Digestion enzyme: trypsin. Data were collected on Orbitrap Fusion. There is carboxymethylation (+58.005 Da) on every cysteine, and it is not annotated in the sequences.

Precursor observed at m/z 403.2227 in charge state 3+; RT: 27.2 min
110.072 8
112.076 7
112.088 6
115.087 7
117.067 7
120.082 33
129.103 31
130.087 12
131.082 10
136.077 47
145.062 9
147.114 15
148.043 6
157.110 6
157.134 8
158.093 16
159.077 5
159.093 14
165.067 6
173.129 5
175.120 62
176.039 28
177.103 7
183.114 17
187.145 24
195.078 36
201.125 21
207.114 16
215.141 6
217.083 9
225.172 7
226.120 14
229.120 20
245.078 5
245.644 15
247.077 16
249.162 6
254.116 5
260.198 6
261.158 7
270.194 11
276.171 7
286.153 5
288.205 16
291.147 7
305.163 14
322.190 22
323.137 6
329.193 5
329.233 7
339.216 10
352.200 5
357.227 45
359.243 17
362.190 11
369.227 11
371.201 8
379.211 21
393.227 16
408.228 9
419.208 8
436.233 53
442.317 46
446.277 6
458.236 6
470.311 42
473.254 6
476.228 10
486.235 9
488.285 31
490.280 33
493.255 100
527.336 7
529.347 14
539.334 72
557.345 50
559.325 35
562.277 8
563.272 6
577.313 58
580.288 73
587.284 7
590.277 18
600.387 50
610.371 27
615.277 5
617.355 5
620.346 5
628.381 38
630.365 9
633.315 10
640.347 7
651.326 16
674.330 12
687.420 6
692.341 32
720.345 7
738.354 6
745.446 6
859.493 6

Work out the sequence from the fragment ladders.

Precursor record: m/z 403.2227 | charge 3+ | neutral mass 1206.646 Da.

In the y series, reading runs from the C-terminus and begins at water plus a proton (19.018):
y1 175.120: +156.102 = R
y2 322.190: +147.070 = F
y3 379.211: +57.021 = G
y4 436.233: +57.022 = G
y5 493.255: +57.022 = G
y6 580.288: +87.033 = S
y7 651.326: +71.038 = A
y8 738.354: +87.028 = S
The gap from the last y ion to the whole peptide (MH+) is 469.30, which corresponds to a gap of unknown composition

b ions: N-terminus first, starting mass one proton (1.007):
b2 270.194: +269.187 = a mass that would fit L/I + R
b3 357.227: +87.033 = S
b4 470.311: +113.084 = L/I
b5 557.345: +87.034 = S
b6 628.381: +71.036 = A

Together the steps give {269.187}SLSASGGGFR, with each open stretch written as its mass. L is written for L/I.

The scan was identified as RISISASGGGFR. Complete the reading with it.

RI weighs 269.185, for the gap of 269.187.
Whole peptide: calculated 1206.647 Da, measured 1206.646.

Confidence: 0.99
Marked peaks: 112.088 = imm R-NH3 | 117.067 = int(SG-CO) | 120.082 = imm F | 131.082 = int(SA-CO) | 145.062 = int(SG) | 157.110 = y1-H2O | 158.093 = y1-NH3 | 159.077 = int(SA) | 173.129 = int(IS-CO) | 175.120 = y1 | 183.114 = int(IS-H2O) | 201.125 = int(IS) | 270.194 = b2 | 305.163 = y2-NH3 | 322.190 = y2 | 329.233 = a3 | 339.216 = b3-H2O | 357.227 = b3 | 379.211 = y3 | 419.208 = y4-NH3 | 436.233 = y4 | 442.317 = a4 | 470.311 = b4 | 476.228 = y5-NH3 | 493.255 = y5 | 529.347 = a5 | 539.334 = b5-H2O | 557.345 = b5 | 562.277 = y6-H2O | 580.288 = y6 | 600.387 = a6 | 610.371 = b6-H2O | 628.381 = b6 | 633.315 = y7-H2O | 651.326 = y7 | 720.345 = y8-H2O | 738.354 = y8